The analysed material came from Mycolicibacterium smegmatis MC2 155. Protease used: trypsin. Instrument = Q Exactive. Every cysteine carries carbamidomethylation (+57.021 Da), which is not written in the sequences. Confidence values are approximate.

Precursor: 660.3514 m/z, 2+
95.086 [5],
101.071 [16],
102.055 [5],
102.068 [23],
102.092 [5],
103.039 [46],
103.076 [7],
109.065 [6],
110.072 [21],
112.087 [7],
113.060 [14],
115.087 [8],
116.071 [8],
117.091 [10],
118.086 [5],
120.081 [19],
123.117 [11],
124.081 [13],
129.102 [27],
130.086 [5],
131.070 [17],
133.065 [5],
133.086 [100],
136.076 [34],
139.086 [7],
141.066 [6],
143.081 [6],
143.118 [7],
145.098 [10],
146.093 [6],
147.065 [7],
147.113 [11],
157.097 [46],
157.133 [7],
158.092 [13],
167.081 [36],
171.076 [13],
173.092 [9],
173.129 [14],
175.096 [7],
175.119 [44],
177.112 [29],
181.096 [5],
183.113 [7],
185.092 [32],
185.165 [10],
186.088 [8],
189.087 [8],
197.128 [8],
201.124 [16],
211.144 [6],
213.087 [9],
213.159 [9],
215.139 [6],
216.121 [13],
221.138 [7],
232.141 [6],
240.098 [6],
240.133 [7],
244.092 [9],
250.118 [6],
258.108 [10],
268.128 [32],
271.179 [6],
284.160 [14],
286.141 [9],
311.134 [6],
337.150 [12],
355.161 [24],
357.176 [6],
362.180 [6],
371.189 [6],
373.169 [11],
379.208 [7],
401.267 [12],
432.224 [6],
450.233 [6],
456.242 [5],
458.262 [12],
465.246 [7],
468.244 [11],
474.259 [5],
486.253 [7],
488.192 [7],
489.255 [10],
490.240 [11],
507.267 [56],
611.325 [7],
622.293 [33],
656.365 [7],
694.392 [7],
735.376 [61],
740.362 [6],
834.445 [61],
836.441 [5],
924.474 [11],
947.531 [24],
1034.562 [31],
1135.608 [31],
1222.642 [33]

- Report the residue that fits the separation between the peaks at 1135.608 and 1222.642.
  Here the gap is 87.034, a match for serine (S) with its residue mass of 87.032.

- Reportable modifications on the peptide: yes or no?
  The answer is no.

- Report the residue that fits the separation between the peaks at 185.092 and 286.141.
  Measured gap 101.049 versus residue mass 101.048: a match to threonine (T).

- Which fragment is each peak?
  735.376: y(6)
834.445: y(7)
507.267: y(4)
157.097: a(2)
175.119: y(1)
167.081: b(2)-H2O
1222.642: y(11)
622.293: y(5)
185.092: b(2)
268.128: b(3)-H2O
1135.608: y(10)
1034.562: y(9)
947.531: y(8)
355.161: b(4)-H2O
120.081: immonium F
101.071: immonium Q
201.124: internal SL
173.129: internal SL-CO
171.076: internal ST-H2O
158.092: y(1)-NH3
458.262: a(5)
468.244: b(5)-H2O
490.240: y(4)-NH3
924.474: b(9)-NH3
373.169: b(4)
489.255: y(4)-H2O
185.165: internal LV-CO
213.159: internal LV
286.141: b(3)
244.092: internal DQ
189.087: internal ST
486.253: b(5)
112.087: immonium R-NH3
379.208: y(3)
183.113: internal SL-H2O
232.141: y(2)
362.180: y(3)-NH3
357.176: internal LDQ
456.242: internal VLDQ

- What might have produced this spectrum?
  PSTSLVLDQFGR [secure]